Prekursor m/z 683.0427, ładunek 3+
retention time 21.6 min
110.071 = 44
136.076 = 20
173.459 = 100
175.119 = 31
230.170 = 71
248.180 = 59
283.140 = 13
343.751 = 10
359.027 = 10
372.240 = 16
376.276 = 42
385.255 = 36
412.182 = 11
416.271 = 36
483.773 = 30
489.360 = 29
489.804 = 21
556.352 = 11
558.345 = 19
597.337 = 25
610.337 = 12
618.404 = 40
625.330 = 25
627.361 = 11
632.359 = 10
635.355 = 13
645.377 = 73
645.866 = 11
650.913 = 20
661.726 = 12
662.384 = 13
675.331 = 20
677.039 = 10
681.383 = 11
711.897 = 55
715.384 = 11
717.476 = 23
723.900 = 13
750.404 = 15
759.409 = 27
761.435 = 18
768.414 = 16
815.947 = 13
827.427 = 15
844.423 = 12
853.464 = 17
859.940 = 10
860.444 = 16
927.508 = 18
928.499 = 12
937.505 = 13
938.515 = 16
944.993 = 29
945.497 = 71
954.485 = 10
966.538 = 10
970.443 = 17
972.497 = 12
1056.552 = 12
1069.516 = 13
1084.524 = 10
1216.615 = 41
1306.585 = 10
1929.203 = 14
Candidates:
* (tmt)-VK(tmt)YEVTEDVYTSR, 0.99
PTMs: a TMT 6/10/11-plex tag on the N-terminus and a TMT 6/10/11-plex tag on K2; Formula: C86[13C]8H149N19[15N]2O29; Calculated mass: 2046.1039 Da; Bond coverage: 7 of 12; Source protein: DCC-interacting protein 13-alpha (APPL1, Q9UKG1); Organism: Homo sapiens; Order not fixed by the main ion series: Y3-E4, T6-D8, Y10-S12
Ions assigned: imm. Y = 136.076, y1 = 175.119, cleaved tag = 230.170, b2²⁺ = 343.751, b4²⁺ = 489.804, y5 = 625.330, b7-H2O²⁺ = 645.377, b7-NH3²⁺ = 645.866, precursor-H2O³⁺ = 677.039, b8²⁺ = 711.897, b9²⁺ = 761.435, y12²⁺ = 859.940, y12²⁺ 13C = 860.444, y8 = 970.443, y9 = 1069.516

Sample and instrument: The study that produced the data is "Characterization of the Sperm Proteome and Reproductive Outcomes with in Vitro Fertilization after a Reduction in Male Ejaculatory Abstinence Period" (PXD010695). Sample organism: Homo sapiens. Experimental condition: material: sperm from semen; clinical group: normal. Protease: trypsin. How were the spectra acquired? On Orbitrap Fusion, using HCD.